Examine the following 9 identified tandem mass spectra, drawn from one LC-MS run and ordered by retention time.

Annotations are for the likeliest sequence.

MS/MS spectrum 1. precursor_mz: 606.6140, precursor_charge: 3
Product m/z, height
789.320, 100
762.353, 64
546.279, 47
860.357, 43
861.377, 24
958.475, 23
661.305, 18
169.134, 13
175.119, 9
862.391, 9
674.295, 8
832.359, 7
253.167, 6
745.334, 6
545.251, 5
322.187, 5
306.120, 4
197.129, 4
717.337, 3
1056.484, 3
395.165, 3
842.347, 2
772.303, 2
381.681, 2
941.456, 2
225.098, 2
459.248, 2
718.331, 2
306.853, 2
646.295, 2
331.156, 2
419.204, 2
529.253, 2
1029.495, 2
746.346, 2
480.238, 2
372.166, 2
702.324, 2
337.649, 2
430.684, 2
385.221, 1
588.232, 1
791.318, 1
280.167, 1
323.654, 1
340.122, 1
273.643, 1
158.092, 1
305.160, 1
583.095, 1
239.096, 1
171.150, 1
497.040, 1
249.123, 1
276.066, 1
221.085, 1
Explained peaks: 175.119 is y1+ +R; 322.187 is y2+ +F; 459.248 is y3+ +H; 546.279 is y4+ +S; 273.643 is y4++; 661.305 is y5+ +D; 331.156 is y5++; 762.353 is y6+ +T; 381.681 is y6++; 958.475 is y8+ +PV; 385.221 is b3+ +LRD; 545.251 is b4+ +C[+57.0215]; 674.295 is b5+ +E; 337.649 is b5++; 789.320 is b6+ +D; 395.165 is b6++; 860.357 is b7+ +A; 430.684 is b7++; 1056.484 is b9+ +PV; 158.092 is y1-NH3+; 305.160 is y2-NH3+; 529.253 is y4-NH3+; 745.334 is y6-NH3+; 941.456 is y8-NH3+; 253.167 is b2-NH3+; 842.347 is b7-H2O+; 646.295 is a5+; 832.359 is a7+; 169.134 is int. PV-CO; 197.129 is int. PV; 225.098 is int. SH; 276.066 is int. DC[+57.0215]; 372.166 is int. SHF
What it could be: {"LRDC[+57.0215]EDAPVTDSHFR": "99%"}
Protein: Cartilage intermediate layer protein 2 (Cilp2, D3Z7H8) | Order not shown by the fragments: L1-D3, P8-V9

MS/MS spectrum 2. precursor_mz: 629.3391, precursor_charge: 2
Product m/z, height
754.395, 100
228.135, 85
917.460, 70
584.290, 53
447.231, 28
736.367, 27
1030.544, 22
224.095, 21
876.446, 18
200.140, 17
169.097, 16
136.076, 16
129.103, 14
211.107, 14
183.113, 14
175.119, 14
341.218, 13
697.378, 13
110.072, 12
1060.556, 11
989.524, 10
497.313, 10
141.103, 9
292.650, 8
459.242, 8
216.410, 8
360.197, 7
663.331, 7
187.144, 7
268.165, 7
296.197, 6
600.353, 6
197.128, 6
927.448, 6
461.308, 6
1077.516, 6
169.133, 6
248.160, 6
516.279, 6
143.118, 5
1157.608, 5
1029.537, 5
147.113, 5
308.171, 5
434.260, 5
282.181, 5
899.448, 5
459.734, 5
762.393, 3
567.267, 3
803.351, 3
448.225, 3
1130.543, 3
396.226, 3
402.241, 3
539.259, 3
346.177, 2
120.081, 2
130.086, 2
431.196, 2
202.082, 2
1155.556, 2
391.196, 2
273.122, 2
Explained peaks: 175.119 is y1+ +R; 360.197 is y3+ +GQ; 447.231 is y4+ +S; 584.290 is y5+ +H; 292.650 is y5++; 697.378 is y6+ +I; 754.395 is y7+ +G; 917.460 is y8+ +Y; 1030.544 is y9+ +L; 228.135 is b2+ +LN; 341.218 is b3+ +L; 567.267 is y5-NH3+; 899.448 is y8-H2O+; 211.107 is b2-NH3+; 200.140 is a2+; 308.171 is int. GIH; 391.196 is int. NLY; 110.072 is imm(H); 136.076 is imm(Y)
What it could be: {"LNLYGIHSGQR": "99%"}
Order not shown by the fragments: L1-N2, G9-Q10

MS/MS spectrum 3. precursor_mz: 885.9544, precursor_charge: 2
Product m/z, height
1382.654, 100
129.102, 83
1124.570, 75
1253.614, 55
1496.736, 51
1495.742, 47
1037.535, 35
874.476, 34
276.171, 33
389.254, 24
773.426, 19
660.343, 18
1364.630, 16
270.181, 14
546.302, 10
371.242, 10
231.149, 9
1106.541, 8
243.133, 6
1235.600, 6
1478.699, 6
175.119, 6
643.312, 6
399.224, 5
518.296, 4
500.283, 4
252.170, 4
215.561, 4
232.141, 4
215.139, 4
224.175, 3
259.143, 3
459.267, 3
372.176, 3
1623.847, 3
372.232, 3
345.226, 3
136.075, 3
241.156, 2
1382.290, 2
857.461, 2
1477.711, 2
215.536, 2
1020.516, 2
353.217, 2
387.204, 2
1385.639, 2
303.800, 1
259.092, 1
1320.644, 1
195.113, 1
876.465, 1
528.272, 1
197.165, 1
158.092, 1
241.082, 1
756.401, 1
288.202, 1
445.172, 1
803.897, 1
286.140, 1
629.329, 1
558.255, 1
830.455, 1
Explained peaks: 175.119 is y1+ +R; 232.141 is y2+ +G; 345.226 is y3+ +L; 459.267 is y4+ +N; 546.302 is y5+ +S; 660.343 is y6+ +N; 773.426 is y7+ +L; 874.476 is y8+ +T; 1037.535 is y9+ +Y; 1124.570 is y10+ +S; 1253.614 is y11+ +E; 1382.654 is y12+ +E; 1495.742 is y13+ +I; 1623.847 is y14+ +K; 276.171 is b2+ +FK; 389.254 is b3+ +I; 518.296 is b4+ +E; 158.092 is y1-NH3+; 643.312 is y6-NH3+; 756.401 is y7-NH3+; 1020.516 is y9-NH3+; 1235.600 is y11-H2O+; 259.143 is b2-NH3+; 371.242 is b3-H2O+; 372.232 is b3-NH3+; 500.283 is b4-H2O+; 629.329 is b5-H2O+; 215.139 is int. TL; 241.082 is int. EE-H2O; 243.133 is int. IE; 259.092 is int. EE; 372.176 is int. IEE; 136.075 is imm(Y); 1496.736 is y13+ isotope
What it could be: {"FKIEESYTLNSNLGR": "99%"}
Protein: Leukocyte elastase inhibitor A (Serpinb1a, Q9D154) | Order not shown by the fragments: none

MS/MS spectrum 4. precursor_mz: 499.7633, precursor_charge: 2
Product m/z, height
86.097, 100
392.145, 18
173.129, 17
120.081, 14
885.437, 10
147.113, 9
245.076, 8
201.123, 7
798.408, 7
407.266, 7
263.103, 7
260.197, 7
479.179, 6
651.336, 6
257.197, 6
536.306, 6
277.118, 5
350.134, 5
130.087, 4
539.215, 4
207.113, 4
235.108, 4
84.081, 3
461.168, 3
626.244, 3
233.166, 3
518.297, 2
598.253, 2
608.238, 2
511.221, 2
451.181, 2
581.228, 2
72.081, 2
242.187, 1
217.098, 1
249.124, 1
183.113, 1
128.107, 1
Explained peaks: 147.113 is y1+ +K; 260.197 is y2+ +I; 407.266 is y3+ +F; 536.306 is y4+ +E; 651.336 is y5+ +D; 798.408 is y6+ +F; 885.437 is y7+ +S; 201.123 is b2+ +IS; 130.087 is y1-NH3+; 242.187 is y2-H2O+; 518.297 is y4-H2O+; 183.113 is b2-H2O+; 173.129 is a2+; 207.113 is int. SF-CO; 217.098 is int. SF-H2O; 235.108 is int. SF; 245.076 is int. DE; 249.124 is int. EF-CO; 263.103 is int. FD; 277.118 is int. EF; 350.134 is int. SFD; 392.145 is int. FDE; 479.179 is int. SFDE; 539.215 is int. FDEF; 84.081 is imm(K-NH3); 86.097 is imm(L/I); 120.081 is imm(F)
What it could be: {"ISFDEFIK": "99%"}
Protein: Plastin-2 (Lcp1, Q61233) | Order not shown by the fragments: none

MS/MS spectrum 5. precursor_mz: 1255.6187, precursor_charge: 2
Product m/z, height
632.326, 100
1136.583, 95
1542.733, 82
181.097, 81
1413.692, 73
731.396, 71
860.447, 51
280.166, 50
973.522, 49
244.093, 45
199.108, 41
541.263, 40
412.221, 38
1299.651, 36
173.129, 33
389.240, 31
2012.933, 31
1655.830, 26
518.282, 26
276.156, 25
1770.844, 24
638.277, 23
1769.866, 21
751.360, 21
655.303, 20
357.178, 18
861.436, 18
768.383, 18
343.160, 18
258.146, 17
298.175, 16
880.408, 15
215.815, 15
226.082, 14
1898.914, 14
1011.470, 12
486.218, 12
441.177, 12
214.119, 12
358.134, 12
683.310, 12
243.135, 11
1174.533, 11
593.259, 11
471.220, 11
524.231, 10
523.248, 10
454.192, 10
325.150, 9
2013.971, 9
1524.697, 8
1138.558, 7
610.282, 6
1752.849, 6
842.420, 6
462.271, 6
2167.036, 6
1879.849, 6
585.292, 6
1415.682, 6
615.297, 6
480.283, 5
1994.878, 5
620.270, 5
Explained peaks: 276.156 is y2+ +EK; 389.240 is y3+ +L; 518.282 is y4+ +E; 632.326 is y5+ +N; 731.396 is y6+ +V; 860.447 is y7+ +E; 973.522 is y8+ +L; 1136.583 is y9+ +Y; 1299.651 is y10+ +Y; 1413.692 is y11+ +N; 1542.733 is y12+ +E; 1655.830 is y13+ +L; 1769.866 is y14+ +N; 1898.914 is y15+ +E; 2012.933 is y16+ +N; 298.175 is b3+ +SIP; 258.146 is y2-H2O+; 615.297 is y5-NH3+; 842.420 is y7-H2O+; 1752.849 is y14-NH3+; 280.166 is b3-H2O+; 480.283 is b5-H2O+; 173.129 is a2+; 181.097 is int. PT-H2O; 199.108 is int. PT; 214.119 is int. VN; 226.082 is int. NE-H2O; 243.135 is int. LE; 244.093 is int. NE; 325.150 is int. VNE-H2O; 343.160 is int. VNE; 357.178 is int. ENL; 358.134 is int. NEN; 412.221 is int. PTVN; 441.177 is int. NYY; 471.220 is int. NENL; 486.218 is int. ENLE; 541.263 is int. PTVNE; 655.303 is int. PTVNEN
What it could be: {"SIPTVNENLENYYLEVNELEK": "99%"}
Protein: Lumican (Lum, P51885) | Order not shown by the fragments: S1-P3, T4-V5, E20-K21

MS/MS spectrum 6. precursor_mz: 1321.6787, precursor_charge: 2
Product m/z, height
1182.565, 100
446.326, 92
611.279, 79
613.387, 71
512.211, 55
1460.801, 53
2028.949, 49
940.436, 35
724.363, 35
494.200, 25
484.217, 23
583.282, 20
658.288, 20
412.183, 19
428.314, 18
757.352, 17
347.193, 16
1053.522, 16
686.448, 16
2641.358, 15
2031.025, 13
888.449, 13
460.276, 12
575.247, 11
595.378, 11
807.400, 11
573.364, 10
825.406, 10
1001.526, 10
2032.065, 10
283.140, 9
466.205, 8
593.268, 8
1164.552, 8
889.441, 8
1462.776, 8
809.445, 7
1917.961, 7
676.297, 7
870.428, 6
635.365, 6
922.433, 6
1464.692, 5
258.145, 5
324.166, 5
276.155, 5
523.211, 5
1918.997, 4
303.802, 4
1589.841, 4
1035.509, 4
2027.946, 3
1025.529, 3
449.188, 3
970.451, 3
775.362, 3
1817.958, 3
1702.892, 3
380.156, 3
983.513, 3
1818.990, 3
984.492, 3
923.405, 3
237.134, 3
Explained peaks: 276.155 is y2+ +EK; 347.193 is y3+ +A; 460.276 is y4+ +I; 573.364 is y5+ +L; 686.448 is y6+ +L; 1460.801 is y13+; 1589.841 is y14+ +E; 1817.958 is y16+ +DL; 1918.997 is y17+ +T; 2032.065 is y18+ +L; 512.211 is b5+; 611.279 is b6+ +V; 724.363 is b7+ +L; 825.406 is b8+ +T; 940.436 is b9+ +D; 1053.522 is b10+ +L; 1182.565 is b11+ +E; 1464.692 is b14+ +PGQ; 1035.509 is b19++; 258.145 is y2-H2O+; 494.200 is b5-H2O+; 593.268 is b6-H2O+; 807.400 is b8-H2O+; 922.433 is b9-H2O+; 1164.552 is b11-H2O+; 970.451 is b18-NH3++; 484.217 is a5+; 583.282 is a6+; 1025.529 is a10+; 237.134 is int. HV; 283.140 is int. PGQ; 324.166 is int. SHV; 412.183 is int. EPGQ; 575.247 is int. PGQEY; 676.297 is int. PGQEYT
What it could be: {"DATSHVLTDLEPGQEYTVLLIAEK": "99%"}
Protein: Tenascin (Tnc, Q80YX1) | Order not shown by the fragments: D1-H5, P12-Q14, E15-V18, E23-K24

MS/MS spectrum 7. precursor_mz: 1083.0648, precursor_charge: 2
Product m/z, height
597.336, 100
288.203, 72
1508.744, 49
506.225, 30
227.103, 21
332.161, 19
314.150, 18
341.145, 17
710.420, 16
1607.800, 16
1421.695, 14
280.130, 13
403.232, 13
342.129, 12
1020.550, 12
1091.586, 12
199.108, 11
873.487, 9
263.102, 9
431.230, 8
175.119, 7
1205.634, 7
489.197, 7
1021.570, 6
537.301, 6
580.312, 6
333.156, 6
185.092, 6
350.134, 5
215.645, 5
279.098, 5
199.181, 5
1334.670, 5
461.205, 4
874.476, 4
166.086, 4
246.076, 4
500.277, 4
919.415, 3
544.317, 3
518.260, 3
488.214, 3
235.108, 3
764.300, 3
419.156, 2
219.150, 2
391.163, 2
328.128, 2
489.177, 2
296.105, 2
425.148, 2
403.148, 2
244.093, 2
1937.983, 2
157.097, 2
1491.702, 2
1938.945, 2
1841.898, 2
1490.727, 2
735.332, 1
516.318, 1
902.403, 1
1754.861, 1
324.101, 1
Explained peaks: 175.119 is y1+ +R; 288.203 is y2+ +L; 403.232 is y3+ +D; 500.277 is y4+ +P; 597.336 is y5+ +P; 710.420 is y6+ +L; 873.487 is y7+ +Y; 1020.550 is y8+ +F; 1091.586 is y9+ +A; 1205.634 is y10+ +N; 1334.670 is y11+ +E; 1421.695 is y12+ +S; 1508.744 is y13+ +S; 1607.800 is y14+ +V; 1754.861 is y15+ +F; 1841.898 is y16+ +S; 1938.945 is y17+ +P; 580.312 is y5-NH3+; 537.301 is y9-H2O++; 1490.727 is y13-H2O+; 1491.702 is y13-NH3+; 199.181 is a2+; 157.097 is int. PS-CO; 185.092 is int. PS; 235.108 is int. SF; 244.093 is int. EN; 314.150 is int. PSF-H2O; 332.161 is int. PSF; 333.156 is int. NAF; 431.230 is int. PSFV; 518.260 is int. PSFVS
What it could be: {"LLPSFVSSENAFYLPPDLR": "99%"}
Protein: Collagen alpha-3(VI) chain (Col6a3, E9PWQ3) | Order not shown by the fragments: none

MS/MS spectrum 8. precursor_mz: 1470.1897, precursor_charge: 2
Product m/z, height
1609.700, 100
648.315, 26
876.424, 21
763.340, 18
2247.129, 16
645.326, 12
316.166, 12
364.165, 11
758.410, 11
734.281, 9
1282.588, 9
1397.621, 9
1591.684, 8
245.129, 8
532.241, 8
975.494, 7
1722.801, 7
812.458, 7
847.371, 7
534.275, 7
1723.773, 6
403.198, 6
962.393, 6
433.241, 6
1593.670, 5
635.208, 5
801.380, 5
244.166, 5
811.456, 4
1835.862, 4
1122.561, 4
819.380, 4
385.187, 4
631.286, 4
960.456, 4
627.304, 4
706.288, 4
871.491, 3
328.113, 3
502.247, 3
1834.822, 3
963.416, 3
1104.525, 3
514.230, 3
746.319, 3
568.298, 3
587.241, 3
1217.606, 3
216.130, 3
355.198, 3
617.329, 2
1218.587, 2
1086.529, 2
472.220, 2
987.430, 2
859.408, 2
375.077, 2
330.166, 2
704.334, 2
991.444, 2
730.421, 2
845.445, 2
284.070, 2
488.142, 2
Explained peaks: 364.165 is y3+ +C[+57.0215]GK; 534.275 is y5+ +GL; 648.315 is y6+ +N; 763.340 is y7+ +D; 876.424 is y8+ +L; 975.494 is y9+ +V; 1122.561 is y10+ +F; 1282.588 is y11+ +C[+57.0215]; 1397.621 is y12+ +D; 1609.700 is y14+ +PD; 1835.862 is y16+ +LI; 991.444 is b10+; 1104.525 is b11+ +L; 1217.606 is b12+ +L; 631.286 is y6-NH3+; 746.319 is y7-NH3+; 1591.684 is y14-H2O+; 245.129 is int. PF; 316.166 is int. PFA; 328.113 is int. PDD; 330.166 is int. SEL; 403.198 is int. SPFA; 488.142 is int. PDDC[+57.0215]; 532.241 is int. PFASE; 645.326 is int. PFASEL; 734.281 is int. PDDC[+57.0215]FV
What it could be: {"VADSSPFASELLIPDDC[+57.0215]FVLDNGLC[+57.0215]GK": "99%"}
Protein: Macrophage-capping protein (Capg, Q99LB4) | Order not shown by the fragments: V1-E10, P14-D15, G23-L24, C25-K27

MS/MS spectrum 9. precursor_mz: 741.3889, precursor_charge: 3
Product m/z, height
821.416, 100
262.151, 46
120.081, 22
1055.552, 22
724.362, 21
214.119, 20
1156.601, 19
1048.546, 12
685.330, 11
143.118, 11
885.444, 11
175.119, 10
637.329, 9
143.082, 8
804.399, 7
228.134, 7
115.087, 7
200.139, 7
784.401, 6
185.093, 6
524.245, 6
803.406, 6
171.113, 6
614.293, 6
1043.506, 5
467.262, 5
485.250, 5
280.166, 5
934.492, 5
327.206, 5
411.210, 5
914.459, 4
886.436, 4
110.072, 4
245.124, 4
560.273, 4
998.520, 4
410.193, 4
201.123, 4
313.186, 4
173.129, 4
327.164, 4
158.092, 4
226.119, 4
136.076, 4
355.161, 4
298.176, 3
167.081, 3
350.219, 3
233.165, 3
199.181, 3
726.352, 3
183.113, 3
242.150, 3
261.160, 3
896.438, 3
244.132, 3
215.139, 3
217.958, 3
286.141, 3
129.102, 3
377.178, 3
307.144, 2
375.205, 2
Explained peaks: 175.119 is y1+ +R; 262.151 is y2+ +S; 377.178 is y3+ +D; 524.245 is y4+ +F; 637.329 is y5+ +L; 724.362 is y6+ +S; 821.416 is y7+ +P; 411.210 is y7++; 934.492 is y8+ +L; 1048.546 is y9+ +N; 171.113 is b2+ +GL; 286.141 is b3+ +D; 914.459 is b10+; 158.092 is y1-NH3+; 245.124 is y2-NH3+; 803.406 is y7-H2O+; 804.399 is y7-NH3+; 896.438 is b10-H2O+; 1043.506 is b11-H2O+; 1156.601 is b12-H2O+; 143.118 is a2+; 115.087 is int. AA-CO; 143.082 is int. AA; 167.081 is int. PS-H2O; 173.129 is int. SL-CO; 183.113 is int. SL-H2O; 185.093 is int. PS; 200.139 is int. LN-CO; 201.123 is int. SL; 228.134 is int. LN; 233.165 is int. FL-CO; 242.150 is int. LQ; 261.160 is int. FL; 280.166 is int. LPS-H2O; 298.176 is int. LPS; 375.205 is int. FLN; 560.273 is int. PSLFD; 120.081 is imm(F)
What it could be: {"GLDGSLQTAAFLNLPSLFDSR": "99%"}
Protein: Collagen alpha-1(IX) chain (Col9a1, Q05722) | Order not shown by the fragments: G1-L2, G4-A10, F11-L12

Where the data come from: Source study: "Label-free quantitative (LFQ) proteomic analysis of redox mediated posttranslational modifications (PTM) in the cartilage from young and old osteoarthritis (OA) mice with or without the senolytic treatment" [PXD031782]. Source species: Mus musculus. Sample details: strain: C57BL/6; material: knee joint cartilage; health: osteoarthritis (anterior cruciate ligament transection). The protein sample was treated with trypsin for digestion. Data acquired on Q Exactive HF.